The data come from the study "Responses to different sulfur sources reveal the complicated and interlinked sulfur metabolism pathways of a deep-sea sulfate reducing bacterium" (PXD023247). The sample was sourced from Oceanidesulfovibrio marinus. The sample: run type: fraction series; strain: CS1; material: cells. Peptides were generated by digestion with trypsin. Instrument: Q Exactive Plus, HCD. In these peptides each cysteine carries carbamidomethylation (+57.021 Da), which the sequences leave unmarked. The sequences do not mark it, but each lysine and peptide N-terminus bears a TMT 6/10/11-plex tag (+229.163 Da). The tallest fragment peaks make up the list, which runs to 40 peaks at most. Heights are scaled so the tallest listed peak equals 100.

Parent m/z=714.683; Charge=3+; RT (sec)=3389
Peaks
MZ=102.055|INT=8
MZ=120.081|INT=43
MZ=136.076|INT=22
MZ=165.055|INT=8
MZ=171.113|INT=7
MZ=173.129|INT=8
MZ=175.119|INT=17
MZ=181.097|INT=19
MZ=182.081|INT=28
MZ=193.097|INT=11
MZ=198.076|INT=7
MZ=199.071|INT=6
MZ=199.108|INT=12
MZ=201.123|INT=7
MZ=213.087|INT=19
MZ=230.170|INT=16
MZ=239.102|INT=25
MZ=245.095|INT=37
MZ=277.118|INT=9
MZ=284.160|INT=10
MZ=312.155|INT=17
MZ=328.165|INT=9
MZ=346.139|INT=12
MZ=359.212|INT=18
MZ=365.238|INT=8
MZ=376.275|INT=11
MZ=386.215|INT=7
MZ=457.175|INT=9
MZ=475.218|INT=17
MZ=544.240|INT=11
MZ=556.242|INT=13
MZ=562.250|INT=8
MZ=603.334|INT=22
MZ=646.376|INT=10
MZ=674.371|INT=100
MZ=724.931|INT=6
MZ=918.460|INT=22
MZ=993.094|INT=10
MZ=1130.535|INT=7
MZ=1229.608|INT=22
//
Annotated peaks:
- y1 +Y, 182.081
- y2 +G, 239.102
- b1 +E, 359.212
- b3 +PF, 603.334
- b4 +A, 674.371
- b6 +PM(ox), 918.460
- b8 +PD, 1130.535
- b9 +V, 1229.608
- a4, 646.376
- internal LG, 171.113
- internal SL-CO, 173.129
- internal PT-H2O, 181.097
- internal PT, 199.108
- internal SL, 201.123
- internal PD, 213.087
- internal PM(ox), 245.095
- internal FE, 277.118
- internal PDV, 312.155
- internal PM(ox)PD, 457.175
- internal PTFE, 475.218
- internal PM(ox)PDV, 556.242
- internal PTFES, 562.250
- imm. E, 102.055
- imm. F, 120.081
- imm. Y, 136.076
- cleaved tag, 230.170
Proposed peptides:
1. EPFAPM(ox)PDVPTFESLGY	firm
Elemental formula: C97[13C]4H145N18[15N]O30S | Calculated mass: 2141.0230 Da | Bonds covered: 8 of 16 | Organism: Oceanidesulfovibrio marinus | Neutral mass: 2141.027 Da | Specificity: one end was not made by the enzyme | Order taken from the database: P2-F3, P5-M6, P7-D8, P10-L15